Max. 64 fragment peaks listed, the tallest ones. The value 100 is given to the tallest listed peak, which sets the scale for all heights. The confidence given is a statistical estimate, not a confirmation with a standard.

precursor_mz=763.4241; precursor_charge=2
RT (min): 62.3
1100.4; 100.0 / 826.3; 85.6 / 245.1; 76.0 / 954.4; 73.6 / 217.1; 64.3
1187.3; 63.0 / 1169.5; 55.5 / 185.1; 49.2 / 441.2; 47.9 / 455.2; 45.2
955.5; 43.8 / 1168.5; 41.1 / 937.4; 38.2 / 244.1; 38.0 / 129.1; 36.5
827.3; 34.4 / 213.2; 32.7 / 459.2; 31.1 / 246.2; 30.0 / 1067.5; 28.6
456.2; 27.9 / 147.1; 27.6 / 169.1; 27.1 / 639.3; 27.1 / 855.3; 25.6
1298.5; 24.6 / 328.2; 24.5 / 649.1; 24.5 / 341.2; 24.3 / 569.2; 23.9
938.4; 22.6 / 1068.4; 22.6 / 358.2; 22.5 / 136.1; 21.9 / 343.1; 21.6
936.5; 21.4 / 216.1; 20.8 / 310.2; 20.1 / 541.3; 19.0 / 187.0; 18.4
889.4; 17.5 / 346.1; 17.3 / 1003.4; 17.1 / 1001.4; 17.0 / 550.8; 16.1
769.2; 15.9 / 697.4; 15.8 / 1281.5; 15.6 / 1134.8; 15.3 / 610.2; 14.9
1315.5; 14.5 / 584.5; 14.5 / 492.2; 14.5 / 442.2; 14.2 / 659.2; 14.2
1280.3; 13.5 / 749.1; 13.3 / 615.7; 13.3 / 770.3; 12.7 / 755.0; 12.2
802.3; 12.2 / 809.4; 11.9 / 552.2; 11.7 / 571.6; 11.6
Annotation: 129.1 y1-H2O | 147.1 y1 | 217.1 a2 | 244.1 y2 | 245.1 b2 | 341.2 y3-NH3 or b3-NH3 | 358.2 y3 or b3 | 441.2 b4-H2O | 442.2 b4-H2O iso1 | 455.2 y4 | 459.2 b4 | 552.2 y5-NH3 | 569.2 y5 | 769.2 y7 | 826.3 y8 | 827.3 y8 iso1 | 937.4 y9-NH3 | 938.4 y9-NH3 iso1 | 954.4 y9 | 955.5 y9 iso1 | 1067.5 y10 | 1068.4 y10 iso1 | 1168.5 y11
Proposed sequence: LMITIQGTVNPNPK
Match confidence: high
Mods: none
Formula: C67H116N18O20S
Calculated mass: 1524.8334 Da
Matched intensity: 48%
Backbone bonds with an ion: 10 of 13
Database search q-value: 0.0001
Source protein: Galectin (lgals3.L, Q7ZSY1)
Species: Xenopus laevis
Precursor neutral mass: 1524.834 Da
Residues whose order the peaks leave open: L1-M2, T8-V9, P11-N12

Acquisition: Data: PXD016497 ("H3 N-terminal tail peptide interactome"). Derived from Xenopus laevis. Experimental condition: material: egg extract; extract: biotinylated H3.3 N-terminal tail peptide pull-down, streptavidin beads. Enzymatic digestion was performed using trypsin. Precursors were fragmented using HCD; instrument: Orbitrap Fusion. The fragment scans are low resolution (about ±0.5 m/z).